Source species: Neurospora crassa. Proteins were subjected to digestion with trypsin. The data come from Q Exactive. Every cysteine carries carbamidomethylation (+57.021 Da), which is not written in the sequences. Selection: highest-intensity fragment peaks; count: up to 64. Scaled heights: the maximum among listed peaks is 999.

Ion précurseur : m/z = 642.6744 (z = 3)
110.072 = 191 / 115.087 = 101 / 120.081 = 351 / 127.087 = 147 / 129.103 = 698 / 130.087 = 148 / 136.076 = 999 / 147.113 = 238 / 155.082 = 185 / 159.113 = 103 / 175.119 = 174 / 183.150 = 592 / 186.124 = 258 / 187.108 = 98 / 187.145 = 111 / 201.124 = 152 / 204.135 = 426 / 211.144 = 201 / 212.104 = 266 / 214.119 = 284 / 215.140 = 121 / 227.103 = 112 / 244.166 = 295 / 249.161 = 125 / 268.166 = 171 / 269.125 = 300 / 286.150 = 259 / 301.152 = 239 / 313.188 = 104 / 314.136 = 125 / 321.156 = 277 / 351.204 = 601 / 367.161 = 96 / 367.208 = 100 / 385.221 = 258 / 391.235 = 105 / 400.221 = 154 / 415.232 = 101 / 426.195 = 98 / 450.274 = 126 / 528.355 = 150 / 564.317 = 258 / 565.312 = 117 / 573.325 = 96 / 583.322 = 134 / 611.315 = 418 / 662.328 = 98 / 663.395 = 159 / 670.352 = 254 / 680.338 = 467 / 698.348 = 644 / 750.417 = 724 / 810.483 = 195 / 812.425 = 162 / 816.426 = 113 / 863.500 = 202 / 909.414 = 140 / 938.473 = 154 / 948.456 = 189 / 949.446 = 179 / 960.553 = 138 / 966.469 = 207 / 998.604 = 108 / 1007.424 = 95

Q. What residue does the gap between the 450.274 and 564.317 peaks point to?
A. Spacing 114.043 -> asparagine (N), residue mass 114.043.

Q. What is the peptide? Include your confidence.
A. ERVPESPNGPLSVNVFGK (prob. 99%)

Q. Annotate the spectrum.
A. 750.417 is y7, 129.103 is y1-H2O, 698.348 is b6, 351.204 is y3, 183.150 is int(PL-CO), 680.338 is b6-H2O, 204.135 is y2, 611.315 is b5, 120.081 is F immonium, 269.125 is b2-NH3, 214.119 is int(VN), 212.104 is int(PN), 286.150 is b2, 564.317 is y5, 385.221 is b3, 186.124 is y2-H2O, 670.352 is a6, 301.152 is int(SVN), 147.113 is y1, 966.469 is b9, 863.500 is y8, 211.144 is int(PL), 948.456 is b9-H2O, 155.082 is int(GP), 949.446 is b9-NH3, 268.166 is int(GPL), 812.425 is y16-NH3++, 938.473 is a9, 400.221 is int(SVNV), 201.124 is int(LS), 130.087 is y1-NH3, 127.087 is int(GP-CO), 960.553 is y9, 583.322 is a5, 450.274 is y4, 314.136 is int(PES), 227.103 is int(PE), 313.188 is int(VNV), 367.208 is b3-H2O, 187.108 is y2-NH3